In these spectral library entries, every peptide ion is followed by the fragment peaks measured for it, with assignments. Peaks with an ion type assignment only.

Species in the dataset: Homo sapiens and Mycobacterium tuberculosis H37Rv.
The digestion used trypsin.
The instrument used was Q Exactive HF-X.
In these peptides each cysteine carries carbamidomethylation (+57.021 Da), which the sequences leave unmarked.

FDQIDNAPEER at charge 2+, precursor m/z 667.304
101.071 58 Q immonium
120.081 75 F immonium
175.119 44 y1
235.108 12 a2
244.093 17 internal-DQ
263.102 26 b2
304.160 27 y2
391.161 34 b3
527.254 10 y9-H2O++
530.257 67 y4
601.295 24 y5
715.338 42 y6
830.365 100 y7
943.454 39 y8
Reliability: 99%

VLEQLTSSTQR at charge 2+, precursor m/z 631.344
101.071 15 Q immonium
175.119 28 y1
185.165 85 a2
213.160 58 b2
240.098 20 internal-EQ-H2O
243.134 15 internal-LE
258.108 22 internal-EQ
342.203 9 b3
371.192 15 internal-LEQ
470.260 13 b4
491.256 21 y4
578.289 40 y5
679.337 100 y6
792.421 62 y7
903.451 10 y8-NH3
920.478 47 y8
1031.508 8 y9-H2O
1049.522 76 y9
Reliability: 99%

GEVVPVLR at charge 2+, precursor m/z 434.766
102.055 5 E immonium
159.076 19 a2
169.133 6 internal-VP-CO
175.119 18 y1
187.071 45 b2
197.128 6 internal-VP
242.666 15 y4++
258.145 7 a3
271.176 4 y2-NH3
286.140 34 b3
288.203 4 y2
387.272 4 y3
467.297 8 y4-NH3
484.324 100 y4
583.392 30 y5
682.462 25 y6
Reliability: 99%